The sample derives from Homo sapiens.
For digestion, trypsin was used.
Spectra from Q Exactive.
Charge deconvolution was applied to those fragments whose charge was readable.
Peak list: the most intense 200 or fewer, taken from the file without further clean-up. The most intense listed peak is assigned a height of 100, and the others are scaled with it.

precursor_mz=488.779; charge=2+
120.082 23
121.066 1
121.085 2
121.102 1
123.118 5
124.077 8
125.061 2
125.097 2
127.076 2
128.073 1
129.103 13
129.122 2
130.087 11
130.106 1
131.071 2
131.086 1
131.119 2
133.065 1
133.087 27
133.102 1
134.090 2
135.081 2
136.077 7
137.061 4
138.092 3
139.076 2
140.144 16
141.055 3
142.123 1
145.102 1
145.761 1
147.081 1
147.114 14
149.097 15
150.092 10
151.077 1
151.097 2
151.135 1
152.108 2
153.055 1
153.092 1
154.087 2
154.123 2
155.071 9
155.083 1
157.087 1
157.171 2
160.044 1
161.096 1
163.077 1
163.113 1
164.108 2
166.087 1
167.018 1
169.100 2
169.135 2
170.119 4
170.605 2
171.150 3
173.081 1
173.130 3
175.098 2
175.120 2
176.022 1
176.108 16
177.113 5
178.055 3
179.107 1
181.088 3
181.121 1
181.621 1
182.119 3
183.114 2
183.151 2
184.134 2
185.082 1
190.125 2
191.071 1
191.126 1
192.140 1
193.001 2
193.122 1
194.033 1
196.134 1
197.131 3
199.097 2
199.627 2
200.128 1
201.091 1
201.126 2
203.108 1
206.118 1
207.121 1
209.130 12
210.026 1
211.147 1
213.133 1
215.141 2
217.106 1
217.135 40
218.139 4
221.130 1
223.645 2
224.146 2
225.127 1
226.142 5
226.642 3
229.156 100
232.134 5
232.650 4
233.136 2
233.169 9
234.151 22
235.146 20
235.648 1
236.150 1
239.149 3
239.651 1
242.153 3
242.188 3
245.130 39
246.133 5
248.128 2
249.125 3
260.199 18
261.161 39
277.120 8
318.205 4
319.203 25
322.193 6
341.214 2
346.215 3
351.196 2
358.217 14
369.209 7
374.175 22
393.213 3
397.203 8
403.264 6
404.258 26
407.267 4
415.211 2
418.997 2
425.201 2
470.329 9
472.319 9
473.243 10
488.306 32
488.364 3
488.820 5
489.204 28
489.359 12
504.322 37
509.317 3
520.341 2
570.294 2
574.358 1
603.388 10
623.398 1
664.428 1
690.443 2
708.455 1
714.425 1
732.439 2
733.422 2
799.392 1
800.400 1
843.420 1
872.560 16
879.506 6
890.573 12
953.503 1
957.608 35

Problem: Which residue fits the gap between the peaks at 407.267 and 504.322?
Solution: The gap is 97.055, which matches proline (P), residue mass 97.053.

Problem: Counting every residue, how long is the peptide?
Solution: 8 residues in total.

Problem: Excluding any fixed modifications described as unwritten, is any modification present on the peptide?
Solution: No modification to report.

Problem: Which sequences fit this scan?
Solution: PFEVPFLK
Confidence: 99%

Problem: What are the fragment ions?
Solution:
217.14,a2
245.13,b2
504.32,y4
120.08,imm(F)
374.18,b3
260.20,y2
147.11,y1
358.22,internal-PFL
129.10,y1-H2O
130.09,y1-NH3
603.39,y5
473.24,b4
879.51,y7
246.13,b2 M+1
218.14,a2 M+1
407.27,y3
242.19,y2-H2O
570.29,b5
732.44,y6
121.09,imm(F) M+1
714.43,y6-H2O
130.11,y1-H2O M+1

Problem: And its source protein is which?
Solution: ADP-sugar pyrophosphatase (NUDT5, Q9UKK9), residues 211 to 218.

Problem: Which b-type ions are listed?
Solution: b2, b3, b4 and b5.

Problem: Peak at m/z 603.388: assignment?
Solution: m/z 603.388 is labelled y5, which refers to the last 5 residues (VPFLK), charge 1+.